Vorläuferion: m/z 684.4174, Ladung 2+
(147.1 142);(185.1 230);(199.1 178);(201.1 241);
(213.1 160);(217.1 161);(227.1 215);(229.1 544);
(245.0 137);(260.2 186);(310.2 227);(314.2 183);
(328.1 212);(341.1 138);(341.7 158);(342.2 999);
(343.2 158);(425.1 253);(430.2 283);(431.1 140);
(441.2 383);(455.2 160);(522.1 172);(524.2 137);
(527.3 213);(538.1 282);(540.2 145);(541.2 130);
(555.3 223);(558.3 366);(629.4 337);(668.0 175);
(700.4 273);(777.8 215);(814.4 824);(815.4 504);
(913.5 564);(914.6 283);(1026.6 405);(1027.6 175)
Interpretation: IDILVNAAGAGILK
Posterior probability: 99%
PTMs: none; Chemical formula: C62H110N16O18; Calculated mass: 1366.8184 Da; Error: +1.3 ppm; Share of listed intensity explained: 61%; Cleavages seen: 10 of 13; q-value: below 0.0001; Source protein: Short-chain dehydrogenase/reductase SDR (Tery_3927, Q10XR6); Taxon: Trichodesmium erythraeum; Stretches of unproven order: I1-D2, G9-A10, G11-I12
Peaks accounted for: {"b_3": 342.2, "y_9": 814.4, "y_10": 913.5, "b_2": 229.1, "y_9 M+1": 815.4, "y_11": 1026.6, "y_6": 558.3, "y_7": 629.4, "y_10 M+1": 914.6, "y_4": 430.2, "y_8": 700.4, "a_2": 201.1, "y_2": 260.2, "a_3": 314.2, "y_11 M+1": 1027.6, "b_4": 455.2, "y_6-H2O": 540.2, "y_1": 147.1}

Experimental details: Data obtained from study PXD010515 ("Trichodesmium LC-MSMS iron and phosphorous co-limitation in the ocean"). The sample analysed here came from Trichodesmium erythraeum IMS101. Sample conditions: strain: IMS101. Protease for the digest: trypsin. The data come from Orbitrap Fusion. MS2 resolution: low (0.5 m/z tolerance).